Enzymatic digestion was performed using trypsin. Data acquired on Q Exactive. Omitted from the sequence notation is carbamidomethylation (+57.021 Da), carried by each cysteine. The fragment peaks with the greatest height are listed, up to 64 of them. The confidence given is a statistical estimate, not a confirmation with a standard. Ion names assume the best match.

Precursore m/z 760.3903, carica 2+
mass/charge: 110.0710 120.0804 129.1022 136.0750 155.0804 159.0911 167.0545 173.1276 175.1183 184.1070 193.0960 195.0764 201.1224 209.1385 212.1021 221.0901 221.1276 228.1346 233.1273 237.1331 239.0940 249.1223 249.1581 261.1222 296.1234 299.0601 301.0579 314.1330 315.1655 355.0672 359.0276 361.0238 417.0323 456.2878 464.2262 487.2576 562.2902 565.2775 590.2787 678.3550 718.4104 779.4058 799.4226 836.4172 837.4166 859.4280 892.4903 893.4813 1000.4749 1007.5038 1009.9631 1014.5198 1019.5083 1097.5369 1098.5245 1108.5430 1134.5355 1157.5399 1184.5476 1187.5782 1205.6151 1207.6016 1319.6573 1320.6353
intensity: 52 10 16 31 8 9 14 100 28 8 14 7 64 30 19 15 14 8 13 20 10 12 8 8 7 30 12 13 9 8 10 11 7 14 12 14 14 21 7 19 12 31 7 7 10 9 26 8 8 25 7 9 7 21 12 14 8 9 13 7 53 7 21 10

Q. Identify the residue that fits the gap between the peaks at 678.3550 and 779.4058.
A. The residue matching the gap of 101.0508 is threonine (T), residue mass 101.0477.

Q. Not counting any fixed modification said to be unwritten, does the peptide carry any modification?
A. No.

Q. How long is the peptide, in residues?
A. 14 residues in total.

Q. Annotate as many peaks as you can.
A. 175.12 -> y1, 464.23 -> y4, 565.28 -> y5, 678.36 -> y6, 779.41 -> y7, 892.49 -> y8, 1205.62 -> y11, 1319.66 -> y12, 201.12 -> b2, 315.17 -> b3, 173.13 -> a2, 296.12 -> int PTD-H2O, 314.13 -> int PTD

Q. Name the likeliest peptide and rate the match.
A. TVNPTDLTLTGMTR, 0.99

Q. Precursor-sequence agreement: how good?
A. The computed m/z is 760.3929; the error is therefore -3.4 ppm.

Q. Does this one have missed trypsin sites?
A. No missed cleavages.